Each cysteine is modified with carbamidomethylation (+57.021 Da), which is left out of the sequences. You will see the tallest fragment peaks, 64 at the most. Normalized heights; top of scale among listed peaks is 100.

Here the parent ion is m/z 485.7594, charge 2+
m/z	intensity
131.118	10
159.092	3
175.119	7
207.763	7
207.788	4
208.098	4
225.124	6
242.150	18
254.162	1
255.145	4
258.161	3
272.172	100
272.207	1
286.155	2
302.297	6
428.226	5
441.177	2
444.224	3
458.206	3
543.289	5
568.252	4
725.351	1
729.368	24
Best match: IQWVGDPR
How sure: firm
Could also be: n/a
Modifications: none; Theoretical neutral mass: 969.5032 Da; Precursor mass error: +1.1 ppm; Matched intensity: 83%; Cleavages seen: 5 of 7; From protein: Myelin protein P0 (MPZ, P25189); Position in protein: 99-106; Protein's organism: Homo sapiens; Measured neutral mass: 969.504 Da
Peak identities:
159.09: imm. W
175.12: y1+
225.12: b2-NH3+
242.15: b2+
254.16: y2-H2O+
255.15: y2-NH3+
258.16: int(WV-CO)
272.17: y2+
286.16: int(WV)
428.23: b3+
444.22: y4+
458.21: int(WVGD)
543.29: y5+
729.37: y6+

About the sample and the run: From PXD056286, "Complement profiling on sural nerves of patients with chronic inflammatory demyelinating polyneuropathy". The biological material was derived from Homo sapiens. Sample details: material: sural nerve. The protease here was trypsin. Tandem mass spectra were obtained on Q Exactive HF by means of HCD fragmentation.